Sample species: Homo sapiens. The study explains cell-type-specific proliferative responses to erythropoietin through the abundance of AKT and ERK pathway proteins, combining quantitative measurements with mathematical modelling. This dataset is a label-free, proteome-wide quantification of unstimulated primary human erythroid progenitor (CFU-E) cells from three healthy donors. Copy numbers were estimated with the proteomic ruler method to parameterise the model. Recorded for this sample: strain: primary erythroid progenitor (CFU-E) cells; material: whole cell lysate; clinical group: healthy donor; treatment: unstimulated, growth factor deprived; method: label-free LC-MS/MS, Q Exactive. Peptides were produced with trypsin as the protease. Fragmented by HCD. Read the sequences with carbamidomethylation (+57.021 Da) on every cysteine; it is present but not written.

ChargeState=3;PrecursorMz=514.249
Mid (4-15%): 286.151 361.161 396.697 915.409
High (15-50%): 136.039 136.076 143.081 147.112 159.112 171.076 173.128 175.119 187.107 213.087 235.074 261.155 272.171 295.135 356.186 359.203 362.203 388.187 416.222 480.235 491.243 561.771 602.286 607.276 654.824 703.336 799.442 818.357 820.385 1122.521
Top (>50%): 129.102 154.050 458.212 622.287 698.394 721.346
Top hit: KTETM[Oxidation]NVVMETNK (prob. 99%)
Modifications: oxidation on M5
Molecular formula: C62H109N17O24S2
Theoretical neutral mass: 1539.7273 Da
Share of listed intensity explained: 36%
Order not shown by the fragments: K1-M5
Fragment matches:
721.346 → y6
129.102 → y1-H2O
622.287 → y5
362.203 → y3
703.336 → y6-H2O
607.276 → b5
261.155 → y2
147.112 → y1
820.385 → b7
295.135 → b5-H2O^2+
491.243 → y4
361.161 → b6^2+